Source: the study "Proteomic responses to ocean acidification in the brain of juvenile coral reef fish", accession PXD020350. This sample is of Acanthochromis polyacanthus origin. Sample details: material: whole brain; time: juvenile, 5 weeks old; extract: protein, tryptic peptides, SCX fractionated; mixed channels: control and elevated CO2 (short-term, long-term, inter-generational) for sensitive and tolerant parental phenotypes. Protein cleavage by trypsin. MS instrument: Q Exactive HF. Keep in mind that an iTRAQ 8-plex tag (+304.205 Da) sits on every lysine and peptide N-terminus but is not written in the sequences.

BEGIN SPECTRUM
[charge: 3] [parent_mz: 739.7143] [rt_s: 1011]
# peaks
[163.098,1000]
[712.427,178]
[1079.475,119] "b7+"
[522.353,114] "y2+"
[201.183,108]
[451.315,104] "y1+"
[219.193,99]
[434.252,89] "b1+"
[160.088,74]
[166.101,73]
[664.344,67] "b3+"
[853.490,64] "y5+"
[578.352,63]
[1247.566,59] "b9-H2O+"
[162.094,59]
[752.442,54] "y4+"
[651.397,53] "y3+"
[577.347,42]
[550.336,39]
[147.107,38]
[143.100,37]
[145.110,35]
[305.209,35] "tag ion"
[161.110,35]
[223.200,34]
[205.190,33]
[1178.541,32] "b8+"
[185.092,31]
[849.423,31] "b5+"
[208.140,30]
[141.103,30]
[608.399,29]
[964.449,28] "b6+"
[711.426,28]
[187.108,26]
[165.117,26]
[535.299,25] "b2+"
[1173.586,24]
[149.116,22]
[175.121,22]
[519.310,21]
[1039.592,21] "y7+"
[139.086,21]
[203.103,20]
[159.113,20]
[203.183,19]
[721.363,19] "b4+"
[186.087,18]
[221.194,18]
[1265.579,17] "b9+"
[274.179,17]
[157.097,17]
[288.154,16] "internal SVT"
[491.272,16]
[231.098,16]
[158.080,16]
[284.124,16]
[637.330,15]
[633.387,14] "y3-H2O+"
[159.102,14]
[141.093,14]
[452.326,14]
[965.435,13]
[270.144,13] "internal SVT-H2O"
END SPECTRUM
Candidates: {"ETEGQDDVSVTTEAK": "very high"}
Formula: C78[13C]14H153N23[15N]2O37 | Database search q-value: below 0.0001 | Protein's organism: Acanthochromis polyacanthus | Observed mass: 2216.121 Da